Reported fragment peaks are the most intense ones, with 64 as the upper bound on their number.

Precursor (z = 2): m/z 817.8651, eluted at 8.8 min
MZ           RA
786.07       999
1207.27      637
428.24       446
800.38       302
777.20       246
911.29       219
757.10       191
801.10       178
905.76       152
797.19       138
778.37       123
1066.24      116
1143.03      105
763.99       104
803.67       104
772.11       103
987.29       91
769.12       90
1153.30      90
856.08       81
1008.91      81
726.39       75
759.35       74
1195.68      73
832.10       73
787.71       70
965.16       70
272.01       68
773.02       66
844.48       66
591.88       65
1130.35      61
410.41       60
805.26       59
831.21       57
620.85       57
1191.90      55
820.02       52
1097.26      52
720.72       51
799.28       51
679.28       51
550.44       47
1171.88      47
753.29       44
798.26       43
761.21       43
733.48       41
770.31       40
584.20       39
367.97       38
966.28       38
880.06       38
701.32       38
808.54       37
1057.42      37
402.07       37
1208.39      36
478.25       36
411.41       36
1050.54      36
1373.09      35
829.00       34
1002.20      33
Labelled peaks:
y3 +PRR: 428.24
y7: 786.07
y15^2: 761.21
b13: 1207.27
y7-NH3: 769.12
b9-H2O: 831.21
b9-NH3: 832.10
y7-NH3 M+1: 770.31
b13 M+1: 1208.39
Best hit: LGGM(ox)SNSGEGGEDPRR (prob. 0.90)
PTMs: oxidation on M4; Chemical formula: C62H103N23O27S; Share of listed intensity explained: 36%; Bonds covered: 3 of 15; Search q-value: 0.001; Protein's organism: Trichococcus patagoniensis; Precursor neutral mass: 1633.716 Da; Order taken from the database: G2-E9, G10-D13, P14-R16

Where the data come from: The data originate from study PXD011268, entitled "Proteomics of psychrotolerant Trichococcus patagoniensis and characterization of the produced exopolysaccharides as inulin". organism=Trichococcus patagoniensis. The sample: strain: DSM 18806T; material: cells; treatment: growth at 30 °C; extract: French press lysate, in-gel tryptic digest; fraction: gel slice a. The protease used was trypsin. Acquisition details: instrument LTQ Orbitrap, fragmentation CID. The fragment scans are low resolution (about ±0.5 m/z).